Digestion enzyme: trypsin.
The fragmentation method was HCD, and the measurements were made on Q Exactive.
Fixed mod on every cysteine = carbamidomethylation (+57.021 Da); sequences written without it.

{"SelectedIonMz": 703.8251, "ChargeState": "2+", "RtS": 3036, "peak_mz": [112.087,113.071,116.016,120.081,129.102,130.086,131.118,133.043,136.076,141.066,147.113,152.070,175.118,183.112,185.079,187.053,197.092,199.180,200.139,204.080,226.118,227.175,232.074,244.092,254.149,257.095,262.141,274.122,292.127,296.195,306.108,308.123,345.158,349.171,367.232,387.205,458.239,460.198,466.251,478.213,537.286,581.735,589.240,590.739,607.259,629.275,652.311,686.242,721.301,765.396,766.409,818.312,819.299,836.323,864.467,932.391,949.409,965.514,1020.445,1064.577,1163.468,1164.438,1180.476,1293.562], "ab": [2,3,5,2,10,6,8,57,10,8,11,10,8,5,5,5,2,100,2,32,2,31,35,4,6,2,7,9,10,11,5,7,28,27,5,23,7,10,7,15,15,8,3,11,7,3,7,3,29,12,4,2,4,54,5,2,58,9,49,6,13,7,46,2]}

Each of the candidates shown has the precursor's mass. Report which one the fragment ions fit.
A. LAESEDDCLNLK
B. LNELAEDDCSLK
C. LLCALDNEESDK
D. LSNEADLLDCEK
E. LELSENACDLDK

Answer C: LLCALDNEESDK. Matched fragment ions of the b and y series: 2 for A, 2 for B, 15 for C, 2 for D and 3 for E.

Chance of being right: 0.99
Identified fragments: [(129.10, "y1-H2O"), (130.09, "y1-NH3"), (133.04, "imm. C(cam)"), (147.11, "y1"), (199.18, "a2"), (204.08, "int(CA-CO)"), (227.18, "b2"), (232.07, "int(CA)"), (244.09, "int(NE)"), (262.14, "y2"), (274.12, "int(LC)"), (345.16, "int(LCA)"), (349.17, "y3"), (387.21, "b3"), (458.24, "b4"), (460.20, "y4-H2O"), (478.21, "y4"), (581.74, "y10-H2O²⁺"), (589.24, "y5-H2O"), (590.74, "y10²⁺"), (607.26, "y5"), (721.30, "y6"), (818.31, "y7-H2O"), (819.30, "y7-NH3"), (836.32, "y7"), (932.39, "y8-NH3"), (949.41, "y8"), (1020.45, "y9"), (1180.48, "y10"), (1293.56, "y11")]